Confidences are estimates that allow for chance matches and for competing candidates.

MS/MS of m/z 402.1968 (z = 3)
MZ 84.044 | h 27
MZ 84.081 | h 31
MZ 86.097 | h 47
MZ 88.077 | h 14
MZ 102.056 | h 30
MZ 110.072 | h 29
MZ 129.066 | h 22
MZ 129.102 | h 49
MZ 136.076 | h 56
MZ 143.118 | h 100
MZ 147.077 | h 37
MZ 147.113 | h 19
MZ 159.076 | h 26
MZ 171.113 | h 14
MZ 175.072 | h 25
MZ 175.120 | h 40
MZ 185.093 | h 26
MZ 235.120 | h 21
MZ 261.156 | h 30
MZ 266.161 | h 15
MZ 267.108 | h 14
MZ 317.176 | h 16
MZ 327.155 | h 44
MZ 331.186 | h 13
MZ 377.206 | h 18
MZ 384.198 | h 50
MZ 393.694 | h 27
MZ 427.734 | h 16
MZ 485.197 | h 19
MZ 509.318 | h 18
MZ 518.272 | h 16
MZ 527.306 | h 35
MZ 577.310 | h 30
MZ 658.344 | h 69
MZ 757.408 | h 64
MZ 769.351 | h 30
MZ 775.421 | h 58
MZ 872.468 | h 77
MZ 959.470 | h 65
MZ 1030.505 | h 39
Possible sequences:
#1 SSASDVMSHKR (0.99)
Mods: none
Molecular formula: C47H81N17O18S
Error: +1.6 ppm
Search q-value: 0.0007
From protein: Rab11 family-interacting protein 1 (RAB11FIP1, Q6WKZ4)
Residues: 267-277
Taxon: Homo sapiens
Measured neutral mass: 1203.569 Da
Order not fixed by the main ion series: S4-D5, S8-K10
Peaks accounted for: y5+ 658.34, y8+ 959.47, y6+ 757.41, y1+ 175.12, y9+ 1030.51, a2+ 147.08, y4+ 527.31, K-NH3 immonium 84.08, H immonium 110.07, b2+ 175.07

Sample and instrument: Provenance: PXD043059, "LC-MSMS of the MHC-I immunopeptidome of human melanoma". The sample derives from Homo sapiens. Sample conditions: extract: MHC class I immunoprecipitated peptides. Keep in mind that nobody digested this sample with a protease before measuring it. Source instrument: orbitrap.